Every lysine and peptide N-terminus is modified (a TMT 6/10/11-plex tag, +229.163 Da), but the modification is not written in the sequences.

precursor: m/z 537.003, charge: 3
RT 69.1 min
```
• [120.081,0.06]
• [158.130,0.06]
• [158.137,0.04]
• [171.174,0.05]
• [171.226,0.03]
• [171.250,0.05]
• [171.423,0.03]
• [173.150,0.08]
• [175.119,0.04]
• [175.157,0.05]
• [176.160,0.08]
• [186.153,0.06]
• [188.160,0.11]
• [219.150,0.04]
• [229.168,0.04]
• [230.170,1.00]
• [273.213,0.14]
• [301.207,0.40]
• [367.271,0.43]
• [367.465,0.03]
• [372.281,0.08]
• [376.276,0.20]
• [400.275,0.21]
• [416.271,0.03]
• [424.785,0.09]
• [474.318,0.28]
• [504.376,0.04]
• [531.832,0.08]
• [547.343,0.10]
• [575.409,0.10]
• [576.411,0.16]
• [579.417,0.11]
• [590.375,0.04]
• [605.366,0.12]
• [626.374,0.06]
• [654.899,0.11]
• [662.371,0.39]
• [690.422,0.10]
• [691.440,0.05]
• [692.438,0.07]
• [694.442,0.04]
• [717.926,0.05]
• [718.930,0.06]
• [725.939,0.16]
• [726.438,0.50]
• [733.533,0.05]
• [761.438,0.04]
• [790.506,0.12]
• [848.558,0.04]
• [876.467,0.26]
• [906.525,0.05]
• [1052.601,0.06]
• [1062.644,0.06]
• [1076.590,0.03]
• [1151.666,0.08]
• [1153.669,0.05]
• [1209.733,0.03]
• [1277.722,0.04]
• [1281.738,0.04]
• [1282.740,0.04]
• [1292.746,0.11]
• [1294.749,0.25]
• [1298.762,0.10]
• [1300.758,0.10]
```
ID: AVFDVDKK
Estimated confidence: 0.99
Modified residues: only the fixed ones; Formula: C66[13C]12H128N13[15N]3O19; Calculated monoisotopic mass: 1607.9855 Da; Matched intensity: 55%; Bond coverage: 7 of 7; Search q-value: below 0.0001; Protein match: Succinyl-CoA:3-ketoacid coenzyme A transferase 1, mitochondrial (OXCT1, P55809); Location: 474-481; Protein's organism: Homo sapiens; Measured neutral mass: 1607.987 Da; Order not fixed by the main ion series: none
Ions assigned: cleaved tag 230.170 | y2^2 367.271 | b1 301.207 | b4 662.371 | y4^2 474.318 | b6 876.467 | b2 400.275 | y1 376.276 | a1 273.213 | y6^2 605.366 | y7^2 654.899 | b3 547.343 | y3^2 424.785 | y5^2 531.832 | a2 372.281 | imm F 120.081 | y2 733.533 | y3 848.558 | b5 761.438 | y6 1209.733 | y3-NH3^2 416.271

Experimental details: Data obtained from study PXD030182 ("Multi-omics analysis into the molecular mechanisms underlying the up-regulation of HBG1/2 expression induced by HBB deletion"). Organism: Homo sapiens. Digestion: trypsin. These are HCD spectra acquired on LTQ Orbitrap.